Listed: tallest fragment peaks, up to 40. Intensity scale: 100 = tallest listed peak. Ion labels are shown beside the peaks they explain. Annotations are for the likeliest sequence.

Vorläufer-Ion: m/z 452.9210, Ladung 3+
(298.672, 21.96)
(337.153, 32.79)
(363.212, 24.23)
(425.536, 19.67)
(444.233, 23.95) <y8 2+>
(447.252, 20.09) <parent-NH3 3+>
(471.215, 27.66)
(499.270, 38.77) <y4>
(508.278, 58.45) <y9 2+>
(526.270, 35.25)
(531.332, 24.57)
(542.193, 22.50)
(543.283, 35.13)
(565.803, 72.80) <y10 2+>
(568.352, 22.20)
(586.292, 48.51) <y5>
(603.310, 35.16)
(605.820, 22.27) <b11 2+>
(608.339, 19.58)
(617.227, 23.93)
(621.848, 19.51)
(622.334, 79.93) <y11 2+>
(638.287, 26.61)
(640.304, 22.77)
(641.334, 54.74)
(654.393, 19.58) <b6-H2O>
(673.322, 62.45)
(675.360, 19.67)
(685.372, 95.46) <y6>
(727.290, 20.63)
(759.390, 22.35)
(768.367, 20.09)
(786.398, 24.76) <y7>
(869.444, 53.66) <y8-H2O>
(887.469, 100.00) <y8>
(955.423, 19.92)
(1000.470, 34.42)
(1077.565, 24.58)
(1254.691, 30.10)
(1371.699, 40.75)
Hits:
  LLDKTTVSHNTK (0.99)
Modified residues: none; Elemental formula: C58H101N17O20; Precursor mass error: +0.2 ppm; Share of listed intensity explained: 46%; Bonds covered: 9 of 11; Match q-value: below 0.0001; Protein: NADH-cytochrome b5 reductase 1 (CYB5R1, Q9UHQ9); Position in protein: 51-62; Stretches of unproven order: H9-T11

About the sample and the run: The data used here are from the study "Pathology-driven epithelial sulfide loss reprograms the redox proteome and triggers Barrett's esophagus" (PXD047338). organism=Homo sapiens. The study examines protein persulfidation and total proteome changes in esophageal epithelium across healthy squamous, reflux-exposed (GERD) and metaplastic (Barrett's esophagus) tissue from patients. Experimental models altering hydrogen sulfide levels are also used. The digesting enzyme was trypsin. The experiment used timsTOF Pro 2 as its mass spectrometer.